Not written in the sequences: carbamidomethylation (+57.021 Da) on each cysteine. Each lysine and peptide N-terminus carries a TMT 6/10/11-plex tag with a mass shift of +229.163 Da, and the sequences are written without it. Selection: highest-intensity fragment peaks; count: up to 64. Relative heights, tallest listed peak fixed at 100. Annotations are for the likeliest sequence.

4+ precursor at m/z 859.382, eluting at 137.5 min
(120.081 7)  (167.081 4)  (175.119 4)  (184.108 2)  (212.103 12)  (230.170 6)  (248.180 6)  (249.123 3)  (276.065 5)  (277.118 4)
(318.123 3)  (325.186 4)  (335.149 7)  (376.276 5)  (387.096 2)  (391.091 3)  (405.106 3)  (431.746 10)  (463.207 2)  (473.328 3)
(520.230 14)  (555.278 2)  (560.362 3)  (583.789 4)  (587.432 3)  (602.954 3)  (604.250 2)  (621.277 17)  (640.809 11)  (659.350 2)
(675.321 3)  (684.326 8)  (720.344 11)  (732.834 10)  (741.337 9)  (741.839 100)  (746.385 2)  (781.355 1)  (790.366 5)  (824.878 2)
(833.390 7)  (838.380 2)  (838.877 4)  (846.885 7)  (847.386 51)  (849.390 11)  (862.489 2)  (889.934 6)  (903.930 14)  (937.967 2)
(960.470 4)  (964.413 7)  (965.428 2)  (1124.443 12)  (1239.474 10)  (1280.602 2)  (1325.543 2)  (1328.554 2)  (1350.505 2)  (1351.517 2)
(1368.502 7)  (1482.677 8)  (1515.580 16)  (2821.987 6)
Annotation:
| m/z | ion |
|---|---|
| 175.119 | y1 |
| 335.149 | y2 |
| 463.207 | y3 |
| 520.230 | y4 |
| 621.277 | y5 |
| 720.344 | y6 |
| 849.390 | y7 |
| 964.413 | y8 |
| 1124.443 | y9 |
| 1239.474 | y10 |
| 1368.502 | y11 |
| 1515.580 | y12 |
| 587.432 | b1 |
| 862.489 | b3 |
| 431.746 | b3++ |
| 555.278 | b5++ |
| 583.789 | b6++ |
| 1280.602 | b7 |
| 640.809 | b7++ |
| 684.326 | b8++ |
| 1482.677 | b9 |
| 741.839 | b9++ |
| 790.366 | b10++ |
| 847.386 | b11++ |
| 903.930 | b12++ |
| 960.470 | b13++ |
| 318.123 | y2-NH3 |
| 604.250 | y5-NH3 |
| 1350.505 | y11-H2O |
| 675.321 | b8-H2O++ |
| 732.834 | b9-H2O++ |
| 781.355 | b10-H2O++ |
| 838.380 | b11-H2O++ |
| 838.877 | b11-NH3++ |
| 184.108 | internal PN-CO |
| 212.103 | internal PN |
| 249.123 | internal FE-CO |
| 276.065 | internal CD |
| 277.118 | internal FE |
| 325.186 | internal PNL |
| 387.096 | internal EDC-H2O |
| 391.091 | internal DCD |
| 405.106 | internal EDC |
| 120.081 | immonium F |
| 230.170 | intact tag |
| 1351.517 | y11-H2O isotope |
Candidate peptides:
- KCDCSGNSDPNLIFEDCDEVTGQCR | 99%
PTMs: only the fixed ones; Molecular formula: C132[13C]8H222N38[15N]2O52S4; Monoisotopic mass: 3433.5049 Da; Intensity explained: 86%; Bonds covered: 22 of 24; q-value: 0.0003; From protein: Laminin subunit alpha-4 (LAMA4, Q16363); Protein's organism: Homo sapiens; Neutral mass: 3433.499 Da; Order taken from the database: C2-D3, C4-S5

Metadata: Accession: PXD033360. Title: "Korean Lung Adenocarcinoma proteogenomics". Sample species: Homo sapiens. Digestion enzyme: trypsin. Data were collected with HCD fragmentation on Q Exactive.